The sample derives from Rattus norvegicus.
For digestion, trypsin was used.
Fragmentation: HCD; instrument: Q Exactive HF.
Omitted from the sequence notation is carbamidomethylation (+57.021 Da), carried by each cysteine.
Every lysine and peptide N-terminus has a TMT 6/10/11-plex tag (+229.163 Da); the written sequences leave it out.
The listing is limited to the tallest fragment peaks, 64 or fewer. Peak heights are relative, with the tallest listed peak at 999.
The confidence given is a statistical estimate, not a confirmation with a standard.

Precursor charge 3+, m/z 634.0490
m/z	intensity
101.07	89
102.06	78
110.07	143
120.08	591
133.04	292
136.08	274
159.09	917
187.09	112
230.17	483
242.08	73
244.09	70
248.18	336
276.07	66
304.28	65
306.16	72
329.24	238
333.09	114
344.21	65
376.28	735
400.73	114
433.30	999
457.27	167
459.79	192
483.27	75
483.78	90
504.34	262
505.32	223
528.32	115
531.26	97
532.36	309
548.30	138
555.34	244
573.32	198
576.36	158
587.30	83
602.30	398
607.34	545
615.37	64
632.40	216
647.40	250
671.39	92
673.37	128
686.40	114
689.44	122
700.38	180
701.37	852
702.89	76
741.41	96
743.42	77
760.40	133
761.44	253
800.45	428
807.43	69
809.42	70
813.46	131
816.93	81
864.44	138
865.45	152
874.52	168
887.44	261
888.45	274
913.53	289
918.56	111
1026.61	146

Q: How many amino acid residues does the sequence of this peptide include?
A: The peptide is 12 residues long.

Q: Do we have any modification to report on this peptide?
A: No reportable modification.

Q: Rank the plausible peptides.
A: NTQLNLLLEQQK
Assignment confidence: confident, 99%
Competing matches: none in contention

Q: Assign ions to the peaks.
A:
101.07	immonium Q
102.06	immonium E
230.17	cleaved tag
344.21	b1
376.28	y1
504.34	y2
573.32	b3
615.37	y3-17
632.40	y3
686.40	b4
743.42	y4-18
761.44	y4
800.45	b5
874.52	y5
913.53	b6
1026.61	b7
Likely co-fragmented peptide: DGEAVWFGCDVGK (3+, m/z 633.32): y2 433.30, b3 531.26, y3 532.36, b4 602.30, y4 647.40, b5 701.37, y5 807.43, b6 887.44